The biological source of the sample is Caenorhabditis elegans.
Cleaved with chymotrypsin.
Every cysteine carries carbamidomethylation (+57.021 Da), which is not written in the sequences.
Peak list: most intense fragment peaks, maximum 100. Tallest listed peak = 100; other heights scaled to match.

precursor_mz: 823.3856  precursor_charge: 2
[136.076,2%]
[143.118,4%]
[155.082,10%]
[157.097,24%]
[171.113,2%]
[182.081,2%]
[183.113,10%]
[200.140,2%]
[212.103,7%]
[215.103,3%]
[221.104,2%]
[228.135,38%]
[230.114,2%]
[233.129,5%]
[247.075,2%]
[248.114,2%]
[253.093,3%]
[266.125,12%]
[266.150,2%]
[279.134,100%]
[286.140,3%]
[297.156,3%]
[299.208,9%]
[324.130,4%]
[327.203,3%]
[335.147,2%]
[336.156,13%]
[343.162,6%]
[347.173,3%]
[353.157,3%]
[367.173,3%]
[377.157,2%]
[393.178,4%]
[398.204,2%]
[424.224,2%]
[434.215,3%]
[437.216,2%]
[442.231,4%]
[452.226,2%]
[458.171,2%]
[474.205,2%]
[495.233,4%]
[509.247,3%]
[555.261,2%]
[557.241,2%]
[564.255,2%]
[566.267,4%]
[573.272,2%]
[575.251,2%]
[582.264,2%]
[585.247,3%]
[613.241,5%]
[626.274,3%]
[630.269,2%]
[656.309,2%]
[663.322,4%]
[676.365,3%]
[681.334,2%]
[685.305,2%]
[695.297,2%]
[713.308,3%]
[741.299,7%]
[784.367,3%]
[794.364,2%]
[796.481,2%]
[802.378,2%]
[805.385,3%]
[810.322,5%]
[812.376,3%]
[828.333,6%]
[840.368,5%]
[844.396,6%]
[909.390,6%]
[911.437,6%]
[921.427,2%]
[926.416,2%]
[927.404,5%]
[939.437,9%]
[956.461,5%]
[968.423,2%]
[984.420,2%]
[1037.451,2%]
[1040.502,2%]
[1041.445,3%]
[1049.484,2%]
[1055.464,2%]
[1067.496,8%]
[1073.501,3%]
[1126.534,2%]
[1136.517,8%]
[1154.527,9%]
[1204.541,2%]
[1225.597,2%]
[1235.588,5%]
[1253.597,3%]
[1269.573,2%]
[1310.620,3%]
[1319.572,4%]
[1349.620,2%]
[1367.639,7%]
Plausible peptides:
#1 VGAVDMTQHQSVGGPY (0.99)
Mods: none; Molecular formula: C70H108N20O24S; Precursor mass error: +0.0 ppm; Explained intensity: 70%; Cleavages seen: 13 of 15; Organism: Caenorhabditis elegans; Neutral mass: 1644.757 Da; Termini: one end was not made by the enzyme; Stretches of unproven order: V1-G2, T7-Q8
Fragment annotation:
- 136.076: immonium Y
- 143.118: int(AV-CO)
- 155.082: int(GP)
- 157.097: b2
- 171.113: int(AV)
- 182.081: y1
- 200.140: a3
- 212.103: int(GGP)
- 215.103: int(VD)
- 228.135: b3
- 230.114: int(TQ)
- 247.075: int(DM)
- 266.125: int(QH)
- 279.134: y2
- 286.140: int(AVD)
- 299.208: a4
- 327.203: b4
- 335.147: int(HQS-H2O)
- 336.156: y3
- 343.162: int(GAVD)
- 353.157: int(HQS)
- 367.173: int(TQH)
- 393.178: y4
- 424.224: b5-H2O
- 442.231: b5
- 452.226: int(HQSV)
- 495.233: int(TQHQ)
- 555.261: b6-H2O
- 573.272: b6
- 656.309: b7-H2O
- 784.367: b8-H2O
- 802.378: b8
- 844.396: y8
- 911.437: a9
- 921.427: b9-H2O
- 939.437: b9
- 1049.484: b10-H2O
- 1067.496: b10
- 1073.501: y10
- 1126.534: a11
- 1136.517: b11-H2O
- 1154.527: b11
- 1204.541: y11
- 1225.597: a12
- 1235.588: b12-H2O
- 1253.597: b12
- 1310.620: b13
- 1319.572: y12
- 1349.620: b14-H2O
- 1367.639: b14